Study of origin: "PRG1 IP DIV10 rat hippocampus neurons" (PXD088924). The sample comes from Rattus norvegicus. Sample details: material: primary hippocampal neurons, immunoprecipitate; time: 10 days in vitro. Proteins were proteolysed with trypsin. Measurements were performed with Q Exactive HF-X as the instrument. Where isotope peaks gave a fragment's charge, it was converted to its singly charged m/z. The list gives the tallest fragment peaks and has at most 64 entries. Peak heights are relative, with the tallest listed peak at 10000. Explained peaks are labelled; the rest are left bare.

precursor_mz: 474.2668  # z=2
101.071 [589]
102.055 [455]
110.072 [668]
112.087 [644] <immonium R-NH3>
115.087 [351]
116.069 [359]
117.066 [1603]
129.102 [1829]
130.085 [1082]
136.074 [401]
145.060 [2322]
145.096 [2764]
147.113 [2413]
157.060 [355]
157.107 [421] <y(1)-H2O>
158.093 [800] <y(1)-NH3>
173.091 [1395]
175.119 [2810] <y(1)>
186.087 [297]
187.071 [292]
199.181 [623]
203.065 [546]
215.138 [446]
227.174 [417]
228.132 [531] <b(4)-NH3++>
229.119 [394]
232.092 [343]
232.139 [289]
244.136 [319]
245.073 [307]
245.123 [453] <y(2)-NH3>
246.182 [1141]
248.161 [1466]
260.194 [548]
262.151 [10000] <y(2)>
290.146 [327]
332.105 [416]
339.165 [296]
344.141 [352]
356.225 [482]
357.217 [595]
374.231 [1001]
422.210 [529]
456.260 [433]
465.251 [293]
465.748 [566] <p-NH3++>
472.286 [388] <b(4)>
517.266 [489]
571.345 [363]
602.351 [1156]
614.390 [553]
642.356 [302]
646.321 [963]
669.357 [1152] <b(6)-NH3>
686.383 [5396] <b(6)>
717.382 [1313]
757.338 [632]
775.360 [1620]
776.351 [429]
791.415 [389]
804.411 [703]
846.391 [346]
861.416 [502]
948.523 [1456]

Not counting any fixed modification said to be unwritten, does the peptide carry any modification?
No modifications to list.

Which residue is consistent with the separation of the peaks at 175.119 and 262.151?
For a gap of 87.032, the match is serine (S), with residue mass 87.032.

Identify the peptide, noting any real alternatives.
RTTLVDSR (0.95)

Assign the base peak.
The ion observed at m/z 262.151 is y(2). It represents the last 2 residues (SR), charge 1+.